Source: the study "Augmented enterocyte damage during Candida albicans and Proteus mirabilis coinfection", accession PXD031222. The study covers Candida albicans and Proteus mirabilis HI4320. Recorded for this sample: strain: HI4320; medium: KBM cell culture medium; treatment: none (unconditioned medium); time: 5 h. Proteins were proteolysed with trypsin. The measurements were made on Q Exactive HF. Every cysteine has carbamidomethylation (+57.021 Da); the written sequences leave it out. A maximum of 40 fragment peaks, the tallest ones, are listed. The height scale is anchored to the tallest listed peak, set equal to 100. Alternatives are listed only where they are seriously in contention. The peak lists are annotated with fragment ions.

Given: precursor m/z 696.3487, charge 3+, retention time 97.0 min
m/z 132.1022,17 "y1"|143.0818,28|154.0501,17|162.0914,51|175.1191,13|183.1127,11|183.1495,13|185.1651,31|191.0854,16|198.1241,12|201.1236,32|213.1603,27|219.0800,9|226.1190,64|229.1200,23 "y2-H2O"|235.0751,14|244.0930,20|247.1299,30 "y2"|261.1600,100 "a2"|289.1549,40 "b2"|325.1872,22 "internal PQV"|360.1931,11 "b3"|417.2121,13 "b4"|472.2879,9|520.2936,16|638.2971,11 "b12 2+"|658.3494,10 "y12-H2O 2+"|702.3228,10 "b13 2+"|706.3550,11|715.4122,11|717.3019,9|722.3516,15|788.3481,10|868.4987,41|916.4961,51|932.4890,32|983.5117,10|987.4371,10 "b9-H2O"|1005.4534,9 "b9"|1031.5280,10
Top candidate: [Delta:H(2)C(2)]-VYAGAEHNHAAQQPQVLDI
Conf.: tentative
Precursor neutral mass: 2086.024 Da